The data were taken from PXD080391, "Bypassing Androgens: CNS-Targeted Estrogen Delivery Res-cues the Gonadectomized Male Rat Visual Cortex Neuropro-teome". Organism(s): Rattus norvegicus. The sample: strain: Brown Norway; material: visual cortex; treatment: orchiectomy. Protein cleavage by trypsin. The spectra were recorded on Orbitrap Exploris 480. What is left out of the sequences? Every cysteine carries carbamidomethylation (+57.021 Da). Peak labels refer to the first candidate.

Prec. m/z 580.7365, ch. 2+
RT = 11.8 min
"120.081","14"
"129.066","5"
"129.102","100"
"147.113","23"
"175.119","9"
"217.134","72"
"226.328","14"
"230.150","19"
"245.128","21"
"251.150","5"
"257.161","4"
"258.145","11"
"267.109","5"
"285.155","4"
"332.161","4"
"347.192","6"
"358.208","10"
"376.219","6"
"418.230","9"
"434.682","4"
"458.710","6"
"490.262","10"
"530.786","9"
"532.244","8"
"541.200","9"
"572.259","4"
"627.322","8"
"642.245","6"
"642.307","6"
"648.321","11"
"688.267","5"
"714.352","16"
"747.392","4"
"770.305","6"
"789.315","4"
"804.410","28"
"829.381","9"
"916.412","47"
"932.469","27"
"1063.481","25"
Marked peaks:
129.102	y1-H2O
147.113	y1
642.307	y5
Sequences that fit:
1. CPTCPTCHK - 0.90
Modified residues: only the fixed ones
Calculated mass: 1159.4573 Da
Intensity explained: 22%
Backbone bonds with an ion: 2 of 8
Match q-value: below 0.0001
Precursor neutral mass: 1159.458 Da
Stretches of unproven order: C1-C4, P5-H8
Another precursor seems to contribute: TKQGVTEAAEK, 2+, precursor 581.31. Ions: b2 230.150, y3 347.192, b3 358.208, y4 418.230, y6 648.321, y7 747.392, y8 804.410, y9 932.469